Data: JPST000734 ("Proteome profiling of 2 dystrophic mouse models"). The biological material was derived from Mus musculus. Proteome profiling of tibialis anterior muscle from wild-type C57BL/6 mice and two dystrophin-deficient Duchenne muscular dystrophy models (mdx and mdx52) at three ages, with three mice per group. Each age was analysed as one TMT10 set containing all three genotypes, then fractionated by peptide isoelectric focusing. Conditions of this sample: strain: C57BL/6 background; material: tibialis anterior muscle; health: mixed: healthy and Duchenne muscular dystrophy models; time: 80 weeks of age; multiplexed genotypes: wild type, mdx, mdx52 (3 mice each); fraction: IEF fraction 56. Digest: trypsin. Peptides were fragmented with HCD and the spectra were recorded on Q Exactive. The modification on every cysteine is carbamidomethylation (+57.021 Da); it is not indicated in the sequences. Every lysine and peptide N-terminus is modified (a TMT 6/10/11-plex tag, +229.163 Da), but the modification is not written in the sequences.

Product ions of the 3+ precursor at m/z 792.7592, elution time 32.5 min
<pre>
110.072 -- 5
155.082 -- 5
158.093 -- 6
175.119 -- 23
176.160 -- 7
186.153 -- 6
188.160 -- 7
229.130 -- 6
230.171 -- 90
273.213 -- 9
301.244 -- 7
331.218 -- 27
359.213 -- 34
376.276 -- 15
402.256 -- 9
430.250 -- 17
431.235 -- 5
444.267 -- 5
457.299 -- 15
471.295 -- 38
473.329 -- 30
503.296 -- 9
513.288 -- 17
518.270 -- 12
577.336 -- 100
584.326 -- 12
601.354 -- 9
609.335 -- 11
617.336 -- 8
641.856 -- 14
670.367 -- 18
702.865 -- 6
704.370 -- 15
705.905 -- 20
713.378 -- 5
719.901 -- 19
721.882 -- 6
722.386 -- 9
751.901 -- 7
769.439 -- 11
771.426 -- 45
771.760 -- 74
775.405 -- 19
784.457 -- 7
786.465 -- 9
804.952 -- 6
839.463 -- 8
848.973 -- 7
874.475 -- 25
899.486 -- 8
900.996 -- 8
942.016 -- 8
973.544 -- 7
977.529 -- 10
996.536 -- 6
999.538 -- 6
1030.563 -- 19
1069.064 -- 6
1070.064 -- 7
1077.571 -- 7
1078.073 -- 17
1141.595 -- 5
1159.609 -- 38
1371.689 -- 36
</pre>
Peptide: EAM[+15.9949]AKPDEGVVASVSGGAAR [99%]
Modified residues: oxidation on M3; Theoretical neutral mass: 2375.2521 Da; Error: +1.6 ppm; Intensity explained: 54%; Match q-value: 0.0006; Order not shown by the fragments: M3-K5, P6-D7, G16-A19
Ion assignments:
<pre>
110.072 -- 5 none
155.082 -- 5 none
158.093 -- 6 y1-NH3
175.119 -- 23 y1
176.160 -- 7 none
186.153 -- 6 none
188.160 -- 7 none
229.130 -- 6 y2-NH3
230.171 -- 90 whole tag
273.213 -- 9 none
301.244 -- 7 none
331.218 -- 27 a1
359.213 -- 34 b1
376.276 -- 15 none
402.256 -- 9 a2
430.250 -- 17 b2
431.235 -- 5 y5
444.267 -- 5 none
457.299 -- 15 none
471.295 -- 38 none
473.329 -- 30 none
503.296 -- 9 b5 2+
513.288 -- 17 b3-CH4SO
518.270 -- 12 y6
577.336 -- 100 none
584.326 -- 12 b4-CH4SO
601.354 -- 9 none
609.335 -- 11 b7 2+
617.336 -- 8 y7
641.856 -- 14 none
670.367 -- 18 none
702.865 -- 6 none
704.370 -- 15 y8
705.905 -- 20 none
713.378 -- 5 none
719.901 -- 19 none
721.882 -- 6 none
722.386 -- 9 none
751.901 -- 7 b10 2+
769.439 -- 11 none
771.426 -- 45 p-CH4SO 3+
771.760 -- 74 p-CH4SO 3+ 13C
775.405 -- 19 y9
784.457 -- 7 none
786.465 -- 9 none
804.952 -- 6 none
839.463 -- 8 none
848.973 -- 7 none
874.475 -- 25 y10
899.486 -- 8 none
900.996 -- 8 none
942.016 -- 8 none
973.544 -- 7 y11
977.529 -- 10 none
996.536 -- 6 none
999.538 -- 6 none
1030.563 -- 19 y12
1069.064 -- 6 none
1070.064 -- 7 none
1077.571 -- 7 none
1078.073 -- 17 none
1141.595 -- 5 y13-H2O
1159.609 -- 38 y13
1371.689 -- 36 y15
</pre>